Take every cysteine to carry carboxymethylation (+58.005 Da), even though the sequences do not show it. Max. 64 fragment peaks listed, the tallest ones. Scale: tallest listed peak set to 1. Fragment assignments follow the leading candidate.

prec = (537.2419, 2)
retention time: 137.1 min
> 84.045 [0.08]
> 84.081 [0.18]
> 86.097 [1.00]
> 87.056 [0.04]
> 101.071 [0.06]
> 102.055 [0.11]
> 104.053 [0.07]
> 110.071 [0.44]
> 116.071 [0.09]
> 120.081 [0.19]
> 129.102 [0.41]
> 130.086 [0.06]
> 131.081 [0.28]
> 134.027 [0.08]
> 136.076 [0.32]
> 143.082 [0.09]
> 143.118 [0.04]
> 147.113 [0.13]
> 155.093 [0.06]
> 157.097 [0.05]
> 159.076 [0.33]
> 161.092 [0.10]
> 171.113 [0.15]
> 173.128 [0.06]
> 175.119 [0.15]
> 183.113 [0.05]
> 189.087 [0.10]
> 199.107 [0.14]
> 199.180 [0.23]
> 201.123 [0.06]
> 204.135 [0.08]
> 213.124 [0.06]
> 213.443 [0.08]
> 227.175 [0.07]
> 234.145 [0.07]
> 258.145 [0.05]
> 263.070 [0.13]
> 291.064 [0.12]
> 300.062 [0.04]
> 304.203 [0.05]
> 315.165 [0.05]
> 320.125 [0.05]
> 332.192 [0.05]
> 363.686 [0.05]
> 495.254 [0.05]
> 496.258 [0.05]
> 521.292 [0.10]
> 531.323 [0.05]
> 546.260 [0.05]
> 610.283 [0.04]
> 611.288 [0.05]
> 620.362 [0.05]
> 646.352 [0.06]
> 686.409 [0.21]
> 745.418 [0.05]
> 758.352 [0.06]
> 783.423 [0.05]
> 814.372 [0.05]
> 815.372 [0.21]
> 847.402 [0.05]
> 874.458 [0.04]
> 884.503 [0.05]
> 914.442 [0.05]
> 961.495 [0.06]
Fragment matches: 147.113 is y1 +K | 234.145 is y2 +S | 521.292 is y5 +SSL | 620.362 is y6 +V | 783.423 is y7 +Y | 291.064 is b2 +CE | 129.102 is y1-H2O | 130.086 is y1-NH3 | 134.027 is a1 | 263.070 is a2 | 84.045 is immonium E-H2O | 84.081 is immonium K-NH3 | 86.097 is immonium L/I | 102.055 is immonium E | 136.076 is immonium Y
Candidate: CEYVSSLSK
Match probability: 80%
Other possibilities: something else (20%)
Neutral mass: 1072.469 Da

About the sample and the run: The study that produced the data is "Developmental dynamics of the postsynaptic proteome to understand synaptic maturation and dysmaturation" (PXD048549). Species listed for the study: Callithrix jacchus and Mus musculus. Conditions of this sample: health: normal; time: adult; extract: postsynaptic density fraction. Enzymatic digestion was performed using trypsin. Data were collected with HCD fragmentation on Q Exactive HF-X.